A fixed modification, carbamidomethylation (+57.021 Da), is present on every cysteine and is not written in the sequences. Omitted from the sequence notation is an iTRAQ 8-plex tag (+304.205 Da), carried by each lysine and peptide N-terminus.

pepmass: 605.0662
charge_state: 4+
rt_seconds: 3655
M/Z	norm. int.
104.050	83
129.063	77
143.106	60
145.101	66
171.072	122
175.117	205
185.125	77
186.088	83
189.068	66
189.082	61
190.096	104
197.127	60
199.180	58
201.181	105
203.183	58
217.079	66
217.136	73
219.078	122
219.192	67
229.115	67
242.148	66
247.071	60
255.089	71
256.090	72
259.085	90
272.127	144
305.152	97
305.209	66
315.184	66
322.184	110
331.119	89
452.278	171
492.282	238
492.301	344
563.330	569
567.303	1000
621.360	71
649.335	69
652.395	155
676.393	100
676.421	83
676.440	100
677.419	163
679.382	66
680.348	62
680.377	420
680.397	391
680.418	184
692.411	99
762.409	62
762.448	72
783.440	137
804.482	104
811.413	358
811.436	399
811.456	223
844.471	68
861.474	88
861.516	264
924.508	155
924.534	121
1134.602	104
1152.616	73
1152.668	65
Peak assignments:
175.117 → y1
322.184 → y2
492.301 → y4
563.330 → y5
676.421 → y6
804.482 → y7
1134.602 → y11
452.278 → b1
567.303 → b2
680.397 → b3
811.436 → b4
924.508 → b5
1152.616 → b7
844.471 → y8-NH3
652.395 → a3
783.440 → a4
186.088 → internal-GQ
189.068 → internal-MG
242.148 → internal-QL
Sequence: FDLMLLDMGSEGQLAGLFR
Confidence: 99%
Modifications: only the fixed ones
Formula: C101[13C]7H173N26[15N]O31S2
Precursor mass error: -3.3 ppm
Intensity explained: 47%
Bond coverage: 13 of 18
Precursor neutral mass: 2416.236 Da
Order not shown by the fragments: L6-D7, G9-G12, G16-L17

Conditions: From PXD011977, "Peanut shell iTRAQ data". The sample originates from Arachis hypogaea. Recorded for this sample: run type: fraction series; material: shell; extract: high-pH reversed-phase peptide fraction; itraq channels: mixed treatment conditions. Protease used: trypsin. Spectrometer: TripleTOF 5600.